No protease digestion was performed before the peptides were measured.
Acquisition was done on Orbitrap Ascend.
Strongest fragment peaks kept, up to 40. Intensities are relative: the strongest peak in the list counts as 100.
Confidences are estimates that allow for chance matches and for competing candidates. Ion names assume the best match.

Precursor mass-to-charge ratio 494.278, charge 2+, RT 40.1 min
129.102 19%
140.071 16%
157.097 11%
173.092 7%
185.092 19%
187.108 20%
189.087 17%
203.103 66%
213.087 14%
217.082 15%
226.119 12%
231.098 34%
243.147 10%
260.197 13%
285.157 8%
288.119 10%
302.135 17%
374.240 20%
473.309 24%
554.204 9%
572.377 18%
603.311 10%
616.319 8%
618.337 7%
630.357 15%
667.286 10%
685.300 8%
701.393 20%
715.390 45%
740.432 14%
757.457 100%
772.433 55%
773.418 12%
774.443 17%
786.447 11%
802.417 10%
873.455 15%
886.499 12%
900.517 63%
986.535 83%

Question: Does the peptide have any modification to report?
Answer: No, there is none to report.

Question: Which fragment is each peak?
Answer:
- 260.197: y2
- 374.240: y3
- 473.309: y4
- 572.377: y5
- 757.457: y7
- 886.499: y8
- 231.098: b2
- 288.119: b3
- 740.432: y7-NH3
- 213.087: b2-H2O
- 203.103: a2
- 285.157: GQV internal

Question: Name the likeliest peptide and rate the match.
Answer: TEGQVVNKL
Assignment confidence: 99%

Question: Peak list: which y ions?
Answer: y2, y3, y4, y5, y7 and y8.